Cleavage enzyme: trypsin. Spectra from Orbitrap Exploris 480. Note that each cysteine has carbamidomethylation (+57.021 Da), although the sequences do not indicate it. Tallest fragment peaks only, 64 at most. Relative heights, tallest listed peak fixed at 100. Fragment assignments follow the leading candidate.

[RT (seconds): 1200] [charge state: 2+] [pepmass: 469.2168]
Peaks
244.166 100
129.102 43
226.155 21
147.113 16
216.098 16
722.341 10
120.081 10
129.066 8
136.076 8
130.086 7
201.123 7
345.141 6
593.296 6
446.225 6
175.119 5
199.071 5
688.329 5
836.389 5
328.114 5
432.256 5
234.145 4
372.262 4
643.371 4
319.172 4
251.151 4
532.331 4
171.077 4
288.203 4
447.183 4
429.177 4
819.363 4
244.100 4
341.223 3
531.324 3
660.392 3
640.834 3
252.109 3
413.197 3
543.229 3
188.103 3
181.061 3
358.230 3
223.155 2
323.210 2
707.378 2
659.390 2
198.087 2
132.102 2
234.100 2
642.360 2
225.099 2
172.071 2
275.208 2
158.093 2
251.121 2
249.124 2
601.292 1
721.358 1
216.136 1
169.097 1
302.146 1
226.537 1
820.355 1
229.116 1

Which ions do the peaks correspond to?
244.166: y2+
129.102: y1-H2O+
226.155: y2-H2O+
147.113: y1+
216.098: b2+
722.341: y6+
120.081: imm(F)
130.086: y1-NH3+
345.141: b3+
593.296: y5+
446.225: y4+
199.071: b2-NH3+
328.114: b3-NH3+
188.103: a2+
198.087: b2-H2O+

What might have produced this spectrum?
TNEFSDPK
Confidence: confident

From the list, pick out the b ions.
b2 and b3.

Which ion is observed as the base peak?
m/z 244.166 is labelled y2+, which refers to the last 2 residues (PK), charge 1+.

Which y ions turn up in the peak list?
y1, y2, y4, y5 and y6.

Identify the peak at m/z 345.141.
The peak at m/z 345.141 is assigned to b3+, which represents the first 3 residues (TNE), charge 1+.